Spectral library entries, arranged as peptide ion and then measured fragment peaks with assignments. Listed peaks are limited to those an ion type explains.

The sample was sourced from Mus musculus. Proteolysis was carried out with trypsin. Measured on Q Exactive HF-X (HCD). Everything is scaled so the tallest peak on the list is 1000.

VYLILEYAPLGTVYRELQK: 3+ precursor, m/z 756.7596
- 199.181|231 <LI-CO internal>
- 227.176|208 <LI internal>
- 235.144|665 <a2>
- 243.134|214 <LE internal>
- 263.139|1000 <b2>
- 277.155|109 <YL internal>
- 356.218|85 <ILE internal>
- 364.149|43 <EYA internal>
- 376.223|523 <b3>
- 390.239|81 <YLI internal>
- 406.198|172 <LEY internal>
- 469.303|40 <LILE internal>
- 477.232|100 <LEYA internal>
- 489.310|95 <b4>
- 503.323|26 <YLIL internal>
- 519.281|50 <ILEY internal>
- 547.301|29 <y9²⁺>
- 652.372|548 <y11²⁺>
- 687.891|226 <y12²⁺>
- 769.422|199 <y13²⁺>
- 833.944|192 <y14²⁺>
- 890.485|322 <y15²⁺>
- 935.535|62 <y7>
- 947.029|129 <y16²⁺>
- 1003.566|82 <y17²⁺>
- 1036.582|64 <y8>
- 1093.598|210 <y9>
- 1206.691|72 <y10>
- 1285.714|34 <y11-H2O>
- 1286.717|54 <y11-NH3>
- 1303.738|632 <y11>
- 1374.770|117 <y12>
- 1537.826|53 <y13>
- 1666.867|26 <y14>
Assignment confidence: 0.99

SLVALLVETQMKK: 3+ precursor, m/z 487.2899
- 143.118|108 <VA-CO internal>
- 171.113|204 <VA internal>
- 173.128|1000 <a2>
- 185.128|110 <AL internal>
- 199.180|115 <LL-CO internal>
- 201.123|327 <b2>
- 227.176|63 <LL internal>
- 284.197|155 <LVA internal>
- 298.212|56 <ALL internal>
- 300.192|38 <b3>
- 397.280|50 <LVAL internal>
- 406.248|34 <y3>
- 545.321|47 <y9²⁺>
- 580.839|39 <y10²⁺>
- 630.375|38 <y11²⁺>
- 635.354|74 <y5>
- 746.385|26 <y6-H2O>
- 747.371|24 <y6-NH3>
- 764.396|161 <y6>
- 863.464|225 <y7>
- 976.548|122 <y8>
- 1089.633|32 <y9>
- 1160.661|12 <y10>
Assignment confidence: 0.99

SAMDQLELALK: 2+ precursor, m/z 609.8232
- 86.097|1000 <Imm-L/I>
- 104.053|512 <Imm-M>
- 131.082|400 <a2>
- 159.076|312 <b2>
- 331.233|104 <y3>
- 444.318|88 <y4>
- 573.365|81 <y5>
- 686.441|102 <y6>
- 814.508|58 <y7>
- 929.529|181 <y8>
- 1060.574|72 <y9>
Assignment confidence: 0.99